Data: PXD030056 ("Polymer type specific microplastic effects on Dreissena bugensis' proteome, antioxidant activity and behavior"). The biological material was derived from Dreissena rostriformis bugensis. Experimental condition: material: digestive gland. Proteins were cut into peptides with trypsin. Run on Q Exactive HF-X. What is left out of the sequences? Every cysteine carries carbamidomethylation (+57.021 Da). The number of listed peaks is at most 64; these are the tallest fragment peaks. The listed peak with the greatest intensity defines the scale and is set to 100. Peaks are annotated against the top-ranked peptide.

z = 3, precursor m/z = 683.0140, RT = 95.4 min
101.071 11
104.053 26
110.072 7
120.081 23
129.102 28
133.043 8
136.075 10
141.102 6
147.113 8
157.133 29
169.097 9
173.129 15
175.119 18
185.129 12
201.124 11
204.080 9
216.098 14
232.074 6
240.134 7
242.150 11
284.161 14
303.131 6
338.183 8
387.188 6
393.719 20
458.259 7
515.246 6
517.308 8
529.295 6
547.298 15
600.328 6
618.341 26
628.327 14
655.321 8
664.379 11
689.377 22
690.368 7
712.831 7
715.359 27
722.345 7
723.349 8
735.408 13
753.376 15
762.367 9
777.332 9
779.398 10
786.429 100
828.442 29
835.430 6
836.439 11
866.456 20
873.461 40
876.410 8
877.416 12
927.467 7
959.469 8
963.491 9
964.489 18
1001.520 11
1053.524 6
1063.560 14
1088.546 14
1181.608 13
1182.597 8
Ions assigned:
| m/z | ion |
|---|---|
| 175.119 | y1 +R |
| 547.298 | y4 +MQI |
| 618.341 | y5 +A |
| 689.377 | y6 +A |
| 786.429 | y7 +P |
| 393.719 | y7²⁺ |
| 873.461 | y8 +S |
| 1001.520 | y9 +Q |
| 1088.546 | y10 +S |
| 201.124 | b2 +SL |
| 458.259 | b4 +KE |
| 529.295 | b5 +A |
| 600.328 | b6 +A |
| 715.359 | b7 +D |
| 828.442 | b8 +I |
| 959.469 | b9 +M |
| 515.246 | b10-NH3²⁺ |
| 173.129 | a2 |
| 141.102 | internal PA-CO |
| 169.097 | internal PA |
| 216.098 | internal SQ |
| 240.134 | internal PAA |
| 242.150 | internal QI |
| 303.131 | internal SQS |
| 101.071 | imm(Q) |
| 104.053 | imm(M) |
Rank 1: SLKEAADIMSQSPAAMQIR
Posterior probability: 99%
Chemical formula: C85H147N25O29S2 | Calculated monoisotopic mass: 2046.0238 Da | Matched intensity: 53% | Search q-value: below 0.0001 | Neutral mass: 2046.020 Da | Order taken from the database: S1-L2, K3-E4, M16-I18